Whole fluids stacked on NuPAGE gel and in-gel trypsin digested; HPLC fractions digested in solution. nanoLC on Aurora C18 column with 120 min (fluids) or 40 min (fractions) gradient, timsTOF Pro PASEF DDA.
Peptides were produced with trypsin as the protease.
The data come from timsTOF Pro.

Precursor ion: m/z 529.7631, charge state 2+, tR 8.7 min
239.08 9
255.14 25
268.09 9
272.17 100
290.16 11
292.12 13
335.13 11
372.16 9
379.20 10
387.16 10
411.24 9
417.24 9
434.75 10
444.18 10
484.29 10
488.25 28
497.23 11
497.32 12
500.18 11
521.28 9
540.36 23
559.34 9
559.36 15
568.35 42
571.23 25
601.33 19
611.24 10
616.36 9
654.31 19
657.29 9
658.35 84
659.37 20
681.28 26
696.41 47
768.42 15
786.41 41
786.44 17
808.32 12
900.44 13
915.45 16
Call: ASNQGLTDPR (prob. 99%)
Modified residues: none | Chemical formula: C42H71N15O17 | Precursor mass error: -3.4 ppm | Cleavages seen: 6 of 9 | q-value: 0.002 | Residues the ladder does not order: A1-S2, T7-D8, P9-R10
Peak labels:
ion	m/z
y2 +PR	272.17
y4 +TD	488.25
y5 +L	601.33
y6 +G	658.35
y7 +Q	786.41
y8 +N	900.44
y2-NH3	255.14
int SNQG	387.16